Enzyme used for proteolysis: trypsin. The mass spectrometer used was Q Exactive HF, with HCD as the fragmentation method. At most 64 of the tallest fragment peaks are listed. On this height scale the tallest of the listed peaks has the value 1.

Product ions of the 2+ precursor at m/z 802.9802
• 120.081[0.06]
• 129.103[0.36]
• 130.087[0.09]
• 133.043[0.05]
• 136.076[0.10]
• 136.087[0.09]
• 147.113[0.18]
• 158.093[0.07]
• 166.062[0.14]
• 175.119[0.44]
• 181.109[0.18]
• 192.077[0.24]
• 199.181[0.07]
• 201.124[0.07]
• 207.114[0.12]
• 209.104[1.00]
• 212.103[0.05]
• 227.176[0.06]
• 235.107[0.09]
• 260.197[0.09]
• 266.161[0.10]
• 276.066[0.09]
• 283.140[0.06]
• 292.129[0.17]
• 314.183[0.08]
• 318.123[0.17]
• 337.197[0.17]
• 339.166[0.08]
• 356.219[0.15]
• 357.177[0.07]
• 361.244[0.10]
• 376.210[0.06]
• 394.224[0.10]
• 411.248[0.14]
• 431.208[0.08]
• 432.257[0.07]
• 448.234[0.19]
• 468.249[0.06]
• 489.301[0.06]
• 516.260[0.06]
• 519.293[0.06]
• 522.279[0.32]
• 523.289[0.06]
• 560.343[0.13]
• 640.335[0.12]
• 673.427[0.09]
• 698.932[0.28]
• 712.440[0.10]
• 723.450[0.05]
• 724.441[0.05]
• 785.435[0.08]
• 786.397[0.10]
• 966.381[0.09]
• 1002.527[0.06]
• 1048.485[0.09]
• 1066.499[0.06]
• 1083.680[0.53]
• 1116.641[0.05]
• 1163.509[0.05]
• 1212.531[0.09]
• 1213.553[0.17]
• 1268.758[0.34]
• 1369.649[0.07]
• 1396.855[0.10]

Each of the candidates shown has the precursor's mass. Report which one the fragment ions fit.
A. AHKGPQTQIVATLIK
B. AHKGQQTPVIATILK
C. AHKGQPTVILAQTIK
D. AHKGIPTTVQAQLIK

AHKGQPTVILAQTIK (C).

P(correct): 99%
Peak labels: 129.103: y1-H2O | 130.087: y1-NH3 | 147.113: y1 | 181.109: a2 | 199.181: int(IL-CO) | 201.124: int(TV) | 209.104: b2 | 227.176: int(IL) | 260.197: y2 | 266.161: int(HK) | 283.140: int(GQP) | 314.183: int(KGQ) | 337.197: b3 | 361.244: y3 | 376.210: b4-H2O | 394.224: b4 | 489.301: y4 | 522.279: b5 | 560.343: y5 | 673.427: y6 | 698.932: y13^2 | 1083.680: y10 | 1116.641: b11 | 1268.758: y12 | 1396.855: y13